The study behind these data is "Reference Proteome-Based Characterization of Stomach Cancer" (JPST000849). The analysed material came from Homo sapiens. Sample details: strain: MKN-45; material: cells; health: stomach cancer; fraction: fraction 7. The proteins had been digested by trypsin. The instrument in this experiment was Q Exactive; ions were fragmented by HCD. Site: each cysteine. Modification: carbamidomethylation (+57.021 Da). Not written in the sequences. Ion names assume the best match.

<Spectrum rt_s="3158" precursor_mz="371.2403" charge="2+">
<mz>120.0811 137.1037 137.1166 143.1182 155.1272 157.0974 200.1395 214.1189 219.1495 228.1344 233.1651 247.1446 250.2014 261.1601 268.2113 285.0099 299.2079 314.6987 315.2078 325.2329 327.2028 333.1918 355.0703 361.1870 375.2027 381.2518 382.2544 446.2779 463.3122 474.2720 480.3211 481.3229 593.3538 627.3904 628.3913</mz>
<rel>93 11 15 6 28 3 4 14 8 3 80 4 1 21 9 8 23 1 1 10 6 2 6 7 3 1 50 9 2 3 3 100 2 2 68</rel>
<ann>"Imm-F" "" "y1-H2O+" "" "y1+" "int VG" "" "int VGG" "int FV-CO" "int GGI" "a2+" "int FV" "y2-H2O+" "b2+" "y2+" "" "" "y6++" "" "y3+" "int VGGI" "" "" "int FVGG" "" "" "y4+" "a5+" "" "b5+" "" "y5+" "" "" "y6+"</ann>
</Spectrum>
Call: IFVGGIK(+8.01)
Confidence in the match: 0.40
Competing matches: LFVGGIK(+8.01) (prob. 0.40); LFVGGLK(+8.01) (prob. 0.15)
I/L variants: identical fragment masses.
Precursor neutral mass: 740.466 Da